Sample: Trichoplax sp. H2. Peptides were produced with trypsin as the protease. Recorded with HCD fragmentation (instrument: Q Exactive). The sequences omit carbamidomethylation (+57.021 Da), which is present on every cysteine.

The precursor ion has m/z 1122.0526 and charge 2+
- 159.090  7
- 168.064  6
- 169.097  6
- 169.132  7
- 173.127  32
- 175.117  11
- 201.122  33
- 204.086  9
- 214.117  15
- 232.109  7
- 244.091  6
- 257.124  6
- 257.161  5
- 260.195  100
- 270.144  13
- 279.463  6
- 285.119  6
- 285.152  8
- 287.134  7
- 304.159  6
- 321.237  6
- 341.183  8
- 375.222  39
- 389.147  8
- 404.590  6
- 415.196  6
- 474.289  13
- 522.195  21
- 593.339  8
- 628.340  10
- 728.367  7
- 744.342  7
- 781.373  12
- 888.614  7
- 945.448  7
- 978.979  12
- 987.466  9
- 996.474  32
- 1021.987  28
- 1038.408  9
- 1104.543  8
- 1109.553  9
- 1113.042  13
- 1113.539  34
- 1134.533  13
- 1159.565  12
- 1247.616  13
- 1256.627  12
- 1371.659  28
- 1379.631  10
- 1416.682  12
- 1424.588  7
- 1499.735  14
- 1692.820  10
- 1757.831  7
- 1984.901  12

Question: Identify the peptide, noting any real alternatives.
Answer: SISAQQEKDFLSQCFVDLK [0.99]

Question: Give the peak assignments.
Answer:
173.127: a2
201.122: b2
257.124: int QQ
260.195: y2
270.144: b3-H2O
287.134: int SAQ
341.183: b4-H2O
375.222: y3
474.289: y4
522.195: int CFVD
744.342: b7
987.466: b9
996.474: y8
1021.987: y17²⁺
1109.553: y9
1113.042: precursor-H2O²⁺
1113.539: precursor-NH3²⁺
1134.533: b10
1247.616: b11
1256.627: y10
1371.659: y11
1499.735: y12